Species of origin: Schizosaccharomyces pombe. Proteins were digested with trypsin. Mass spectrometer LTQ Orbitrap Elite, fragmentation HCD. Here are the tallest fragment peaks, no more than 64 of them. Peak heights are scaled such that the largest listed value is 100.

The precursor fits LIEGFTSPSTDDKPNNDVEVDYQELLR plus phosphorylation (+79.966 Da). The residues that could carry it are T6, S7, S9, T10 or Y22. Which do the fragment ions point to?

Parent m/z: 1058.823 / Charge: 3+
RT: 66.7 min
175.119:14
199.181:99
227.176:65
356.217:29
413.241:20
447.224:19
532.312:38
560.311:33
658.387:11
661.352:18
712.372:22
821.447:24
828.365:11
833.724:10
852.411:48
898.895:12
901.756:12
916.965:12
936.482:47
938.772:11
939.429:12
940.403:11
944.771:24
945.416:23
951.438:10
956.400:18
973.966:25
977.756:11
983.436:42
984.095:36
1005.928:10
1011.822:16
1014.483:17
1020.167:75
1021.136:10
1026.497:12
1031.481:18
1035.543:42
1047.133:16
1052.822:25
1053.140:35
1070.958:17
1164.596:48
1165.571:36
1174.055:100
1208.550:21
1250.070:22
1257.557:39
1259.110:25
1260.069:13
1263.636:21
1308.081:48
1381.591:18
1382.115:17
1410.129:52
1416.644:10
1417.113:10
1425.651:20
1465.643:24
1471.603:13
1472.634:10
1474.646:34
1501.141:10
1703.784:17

The ion evidence from b6 at 661.352 and y21++ at 1257.557 matches a modified S7 and not a modification on T6. Evidence: b7 at 828.365 and y20++ at 1174.055. Fits S7. Does not fit S9. S7 accounts for b7 at 828.365 and y20++ at 1174.055, which T10 cannot do. The modified residue is S7: LIEGFTS[Phospho]PSTDDKPNNDVEVDYQELLR.

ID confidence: strong
Peaks accounted for: y20++ at 1174.055, a2 at 199.181, b2 at 227.176, y24++ at 1410.129, y9 at 1164.596, y14++ at 852.411, y22++ at 1308.081, y7 at 936.482, y25+++ at 983.436, y8 at 1035.543, y21++ at 1257.557, a5 at 532.312, precursor-NH3+++ at 1053.140, y25++ at 1474.646, b5 at 560.311, b3 at 356.217, y16++ at 973.966, precursor-H2O+++ at 1052.822, y22-H3PO4++ at 1259.110, y25-H2O++ at 1465.643, y6 at 821.447, y21-H3PO4++ at 1208.550, y10 at 1263.636, b4 at 413.241, y25-H3PO4++ at 1425.651, int. IEGF at 447.224, b6 at 661.352, y23++ at 1381.591, b17++ at 956.400, y17++ at 1031.481, y1 at 175.119, b16++ at 898.895, y5 at 658.387, b7 at 828.365, b18++ at 1005.928